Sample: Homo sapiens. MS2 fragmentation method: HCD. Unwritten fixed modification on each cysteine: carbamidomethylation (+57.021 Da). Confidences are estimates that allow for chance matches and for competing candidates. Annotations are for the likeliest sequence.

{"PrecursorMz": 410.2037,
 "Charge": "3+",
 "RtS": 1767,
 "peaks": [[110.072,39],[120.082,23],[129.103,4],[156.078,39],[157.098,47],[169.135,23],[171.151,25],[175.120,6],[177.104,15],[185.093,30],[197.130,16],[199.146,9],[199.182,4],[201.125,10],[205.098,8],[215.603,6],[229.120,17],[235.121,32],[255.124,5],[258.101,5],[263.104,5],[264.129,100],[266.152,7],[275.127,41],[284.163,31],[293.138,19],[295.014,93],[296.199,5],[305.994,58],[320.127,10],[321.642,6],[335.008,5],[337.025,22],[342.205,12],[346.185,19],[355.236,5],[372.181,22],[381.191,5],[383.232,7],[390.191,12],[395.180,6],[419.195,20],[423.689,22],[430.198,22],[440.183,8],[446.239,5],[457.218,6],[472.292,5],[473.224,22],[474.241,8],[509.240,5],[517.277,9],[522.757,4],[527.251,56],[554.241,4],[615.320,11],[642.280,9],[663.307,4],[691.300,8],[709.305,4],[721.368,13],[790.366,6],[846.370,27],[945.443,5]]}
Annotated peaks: y1 +H = 156.078; y2 +H = 293.138; y3 +H = 430.198; y3(2+) = 215.603; y4 +P = 527.251; y4(2+) = 264.129; y5 +D = 642.280; y5(2+) = 321.642; y6(2+) +F = 395.180; y7 +G = 846.370; y7(2+) = 423.689; y8 +V = 945.443; y8(2+) = 473.224; y9(2+) +V = 522.757; y10(3+) +P = 381.191; b2 +SP = 185.093; b3 +V = 284.163; b4 +V = 383.232; y2-H2O = 275.127; y4-H2O = 509.240; b3-H2O = 266.152; a2 = 157.098; a4 = 355.236; int. PV-CO = 169.135; int. VV-CO = 171.151; int. GF-CO = 177.104; int. PV = 197.130; int. VV = 199.146; int. GF = 205.098; int. PH = 235.121; int. FD = 263.104; int. PVV = 296.199; int. GFD = 320.127; int. PHH = 372.181; int. VGFD = 419.195; int. PVVGFD = 615.320; imm(H) = 110.072; imm(F) = 120.082
ID: SPVVGFDPHHH, probability 0.99
Modifications: none; Precursor error: +8.7 ppm; Matched intensity: 69%; Backbone bonds with an ion: 10 of 10; From protein: Transducin-like enhancer protein 4 (TLE4, Q04727); Position in protein: 419-429; Protein's organism: Homo sapiens